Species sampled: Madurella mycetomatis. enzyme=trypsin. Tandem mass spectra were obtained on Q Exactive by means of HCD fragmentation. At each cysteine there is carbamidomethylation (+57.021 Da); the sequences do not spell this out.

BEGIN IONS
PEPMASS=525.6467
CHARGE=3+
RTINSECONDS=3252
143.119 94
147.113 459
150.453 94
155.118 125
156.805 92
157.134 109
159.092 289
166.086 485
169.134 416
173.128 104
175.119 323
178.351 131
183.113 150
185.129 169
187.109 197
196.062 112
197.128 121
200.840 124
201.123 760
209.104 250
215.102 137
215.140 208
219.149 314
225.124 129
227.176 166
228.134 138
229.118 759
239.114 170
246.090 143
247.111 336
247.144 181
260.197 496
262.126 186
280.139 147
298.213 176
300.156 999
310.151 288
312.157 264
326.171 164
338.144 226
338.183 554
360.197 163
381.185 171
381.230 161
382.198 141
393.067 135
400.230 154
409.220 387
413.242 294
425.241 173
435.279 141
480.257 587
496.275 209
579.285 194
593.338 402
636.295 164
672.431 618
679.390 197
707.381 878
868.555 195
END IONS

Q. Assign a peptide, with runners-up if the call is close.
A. VTHAALNPVDLALLK
Confidence: secure, 99%

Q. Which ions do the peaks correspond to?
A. 147.113 [y1], 260.197 [y2], 672.431 [y6], 868.555 [y8], 201.123 [b2], 338.183 [b3], 409.220 [b4], 480.257 [b5], 593.338 [b6], 707.381 [b7], 679.390 [y13-NH3^2], 183.113 [b2-H2O], 173.128 [a2], 280.139 [internal-HAA], 298.213 [internal-LAL], 300.156 [internal-DLA], 310.151 [internal-THA], 312.157 [internal-PVD], 413.242 [internal-DLAL], 425.241 [internal-PVDL], 496.275 [internal-PVDLA]

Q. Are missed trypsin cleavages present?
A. No.

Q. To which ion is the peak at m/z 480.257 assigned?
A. The annotation at m/z 480.257 is b5, which stands for the first 5 residues (VTHAA), charge 1+.

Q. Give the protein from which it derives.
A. Quinone-oxidoreductase, chloroplastic (MMYC01_206779, A0A175W398), residues 44 to 58.